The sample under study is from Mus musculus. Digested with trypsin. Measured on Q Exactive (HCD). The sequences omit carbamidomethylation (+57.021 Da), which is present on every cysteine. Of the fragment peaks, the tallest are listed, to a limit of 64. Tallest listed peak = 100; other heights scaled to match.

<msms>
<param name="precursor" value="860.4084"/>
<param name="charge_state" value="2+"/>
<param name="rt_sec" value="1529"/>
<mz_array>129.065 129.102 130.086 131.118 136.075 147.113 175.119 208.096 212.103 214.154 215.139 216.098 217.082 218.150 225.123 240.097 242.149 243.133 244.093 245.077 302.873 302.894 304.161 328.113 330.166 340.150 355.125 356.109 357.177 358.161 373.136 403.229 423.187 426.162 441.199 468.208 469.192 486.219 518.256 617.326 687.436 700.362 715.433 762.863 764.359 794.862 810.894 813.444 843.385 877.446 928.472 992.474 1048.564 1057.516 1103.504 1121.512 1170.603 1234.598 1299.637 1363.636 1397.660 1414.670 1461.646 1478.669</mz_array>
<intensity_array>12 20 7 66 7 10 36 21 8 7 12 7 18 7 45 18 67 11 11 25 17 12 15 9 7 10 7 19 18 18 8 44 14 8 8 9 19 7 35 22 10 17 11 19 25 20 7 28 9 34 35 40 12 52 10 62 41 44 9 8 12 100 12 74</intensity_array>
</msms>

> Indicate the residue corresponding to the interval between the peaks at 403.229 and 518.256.
The separation is 115.027, consistent with aspartate (D) at residue mass 115.027.

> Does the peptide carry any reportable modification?
Yes. Reportable: deamidation on N3 and oxidation on M9.

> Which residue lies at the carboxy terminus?
Arginine, R.

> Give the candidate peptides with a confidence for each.
LQN(deam)EIEDLM(ox)VDVER
Estimated confidence: 0.99

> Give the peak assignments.
y(1): 175.12
a(2): 214.15
internal-EI-CO: 215.14
internal-QN(deam)-CO: 216.10
internal-N(deam)E-CO: 217.08
b(2)-NH3: 225.12
b(2): 242.15
internal-EI: 243.13
internal-QN(deam): 244.09
internal-N(deam)E: 245.08
y(2): 304.16
b(3)-NH3: 340.15
internal-QN(deam)E-H2O: 355.13
b(3): 357.18
internal-N(deam)EI: 358.16
internal-QN(deam)E: 373.14
y(3): 403.23
b(4)-H2O: 468.21
b(4)-NH3: 469.19
b(4): 486.22
y(4): 518.26
y(5): 617.33
y(6)-CH4SO: 700.36
y(6): 764.36
y(13)-H2O(2+): 794.86
y(7)-CH4SO: 813.44
y(7): 877.45
y(8)-CH4SO: 928.47
y(8): 992.47
y(9)-CH4SO: 1057.52
y(9): 1121.51
y(10)-CH4SO: 1170.60
y(10): 1234.60
y(11)-CH4SO: 1299.64
y(11): 1363.64
y(12)-CH4SO: 1414.67
y(12)-NH3: 1461.65
y(12): 1478.67

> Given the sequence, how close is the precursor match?
Error -0.6 ppm vs. calculated m/z 860.4089.

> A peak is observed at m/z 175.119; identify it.
m/z 175.119 is y(1): the last residue (R), charge 1+.

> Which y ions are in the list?
y1, y2, y3, y4, y5, y6, y7, y8, y9, y10, y11 and y12.